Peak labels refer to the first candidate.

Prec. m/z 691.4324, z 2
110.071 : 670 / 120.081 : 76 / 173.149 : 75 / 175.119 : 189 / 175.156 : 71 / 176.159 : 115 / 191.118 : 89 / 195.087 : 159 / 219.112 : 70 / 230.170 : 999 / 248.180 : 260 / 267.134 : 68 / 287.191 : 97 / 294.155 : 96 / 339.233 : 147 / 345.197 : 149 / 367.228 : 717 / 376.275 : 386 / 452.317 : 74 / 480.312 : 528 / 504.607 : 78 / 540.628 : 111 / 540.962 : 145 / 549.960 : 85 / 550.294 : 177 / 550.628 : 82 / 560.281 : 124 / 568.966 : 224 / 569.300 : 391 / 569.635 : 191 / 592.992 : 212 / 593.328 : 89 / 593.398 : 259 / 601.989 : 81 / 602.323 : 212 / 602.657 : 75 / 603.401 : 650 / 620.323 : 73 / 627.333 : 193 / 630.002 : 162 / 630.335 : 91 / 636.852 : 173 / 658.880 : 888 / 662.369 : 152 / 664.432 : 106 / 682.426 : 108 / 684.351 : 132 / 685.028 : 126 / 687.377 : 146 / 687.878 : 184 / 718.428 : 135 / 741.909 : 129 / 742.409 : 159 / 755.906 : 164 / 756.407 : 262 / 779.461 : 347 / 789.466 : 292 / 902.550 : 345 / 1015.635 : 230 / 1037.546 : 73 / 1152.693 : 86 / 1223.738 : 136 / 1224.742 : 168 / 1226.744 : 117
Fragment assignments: immonium H = 110.07; whole tag = 230.17; a1 = 339.23; b1 = 367.23; y1 = 376.28; a2 = 452.32; b2 = 480.31; b3 = 593.40; y4 = 603.40; b4 = 664.43; parent-H2O++ = 682.43; y5 = 718.43; b5 = 779.46; y6 = 789.47; y7 = 902.55; y8 = 1015.64
Best candidate: [TMT6plex]-HIIADGGIK[TMT6plex] (99%)
PTMs: a TMT 6/10/11-plex tag on the N-terminus and a TMT 6/10/11-plex tag on K9
Theoretical neutral mass: 1380.8495 Da
Precursor error: +0.6 ppm
Intensity explained: 45%
Source protein: Inosine-5'-monophosphate dehydrogenase (guaB, A0A6P1ZEJ9)
Precursor neutral mass: 1380.850 Da
Residues whose order the peaks leave open: G6-I8

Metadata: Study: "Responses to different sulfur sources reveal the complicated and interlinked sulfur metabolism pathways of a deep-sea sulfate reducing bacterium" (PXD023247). The sample was taken from Oceanidesulfovibrio marinus. Sample conditions: run type: fraction series; strain: CS1; material: cells. Proteolysis was carried out with trypsin. Fragmentation by HCD; spectra measured on Q Exactive Plus.